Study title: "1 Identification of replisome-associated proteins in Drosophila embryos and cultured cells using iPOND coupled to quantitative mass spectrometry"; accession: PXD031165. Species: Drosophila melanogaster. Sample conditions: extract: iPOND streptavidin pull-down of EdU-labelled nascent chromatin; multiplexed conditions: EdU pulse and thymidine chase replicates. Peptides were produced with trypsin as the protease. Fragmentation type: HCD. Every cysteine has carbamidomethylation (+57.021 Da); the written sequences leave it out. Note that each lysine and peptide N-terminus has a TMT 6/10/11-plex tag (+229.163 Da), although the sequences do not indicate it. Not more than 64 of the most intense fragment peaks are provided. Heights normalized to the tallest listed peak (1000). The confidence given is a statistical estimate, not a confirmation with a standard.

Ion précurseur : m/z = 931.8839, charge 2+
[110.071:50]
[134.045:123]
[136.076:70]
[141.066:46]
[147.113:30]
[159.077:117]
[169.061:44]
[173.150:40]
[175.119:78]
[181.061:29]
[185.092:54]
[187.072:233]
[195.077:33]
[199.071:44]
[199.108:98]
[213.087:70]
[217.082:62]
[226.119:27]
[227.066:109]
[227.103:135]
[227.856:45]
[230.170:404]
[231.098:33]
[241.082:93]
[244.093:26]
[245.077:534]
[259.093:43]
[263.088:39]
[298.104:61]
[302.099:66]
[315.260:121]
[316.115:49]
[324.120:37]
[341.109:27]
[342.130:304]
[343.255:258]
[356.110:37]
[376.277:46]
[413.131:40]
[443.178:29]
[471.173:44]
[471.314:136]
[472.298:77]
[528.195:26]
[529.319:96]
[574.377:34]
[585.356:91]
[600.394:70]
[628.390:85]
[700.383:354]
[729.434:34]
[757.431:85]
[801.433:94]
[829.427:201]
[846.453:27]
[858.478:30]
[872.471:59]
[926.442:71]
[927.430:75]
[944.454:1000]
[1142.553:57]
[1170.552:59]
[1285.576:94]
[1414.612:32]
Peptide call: IQNDEDPEDEGEED
Confidence: 99%
PTMs: only the fixed ones
Theoretical neutral mass: 1861.7540 Da
Error: -0.4 ppm
Backbone bonds with an ion: 11 of 13
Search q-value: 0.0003
Source protein: Chromosomal protein D1 (D1, P22058)
Location: 61-74
Measured neutral mass: 1861.753 Da
Fragment matches:
- y1, 134.045
- int(EG-CO), 159.077
- int(EG-H2O), 169.061
- int(DP-CO), 185.092
- int(EG), 187.072
- int(PE-CO), 199.108
- int(DP), 213.087
- int(PE), 227.103
- intact tag, 230.170
- int(EE-CO), 231.098
- int(EE-H2O), 241.082
- y2-H2O, 245.077
- int(EE), 259.093
- y2, 263.088
- int(EGE-H2O), 298.104
- int(DEG), 302.099
- a1, 315.260
- int(EGE), 316.115
- int(EDP-H2O), 324.120
- int(EDP), 342.130
- b1, 343.255
- int(EDPE), 471.173
- b2, 471.314
- int(PEDEG), 528.195
- b3, 585.356
- b4, 700.383
- a5, 801.433
- b5, 829.427
- b6-H2O, 926.442
- b6-NH3, 927.430
- b6, 944.454
- a8, 1142.553
- b8, 1170.552
- b9, 1285.576
- b10, 1414.612